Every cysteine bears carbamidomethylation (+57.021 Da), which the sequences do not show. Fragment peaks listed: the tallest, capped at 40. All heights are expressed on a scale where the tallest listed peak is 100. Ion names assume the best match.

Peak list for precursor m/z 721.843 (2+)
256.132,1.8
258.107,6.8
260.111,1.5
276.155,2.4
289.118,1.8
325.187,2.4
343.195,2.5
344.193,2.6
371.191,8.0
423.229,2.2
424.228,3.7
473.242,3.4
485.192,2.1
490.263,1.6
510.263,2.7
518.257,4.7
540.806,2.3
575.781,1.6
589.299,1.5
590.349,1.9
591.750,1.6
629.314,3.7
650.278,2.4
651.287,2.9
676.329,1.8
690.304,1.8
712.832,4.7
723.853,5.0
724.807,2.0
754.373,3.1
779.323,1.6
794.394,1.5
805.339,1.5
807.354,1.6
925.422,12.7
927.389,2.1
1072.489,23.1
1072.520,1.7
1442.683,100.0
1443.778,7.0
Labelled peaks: b3 258.107 | y2 276.155 | a4 343.195 | b4 371.191 | y3 423.229 | a5 490.263 | b5 518.257 | b7 690.304 | parent-H2O(2+) 712.832 | b8 805.339 | y8 925.422 | y9 1072.489
Call: GEAIFGDDKSFEK, 99%
Elemental formula: C64H95N15O23; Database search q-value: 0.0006; From protein: Small ribosomal subunit protein uS4 (rpsD, A5FN16); Position in protein: 16-28; Neutral mass: 1441.671 Da; Termini: one end was not made by the enzyme; Order taken from the database: G1-A3, G6-D7, K9-S10, E12-K13

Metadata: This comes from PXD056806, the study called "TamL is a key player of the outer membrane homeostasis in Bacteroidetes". Sample from Flavobacterium johnsoniae. Conditions of this sample: medium: CYE medium. Proteins were subjected to digestion with trypsin. Mass spectrometer: timsTOF Pro.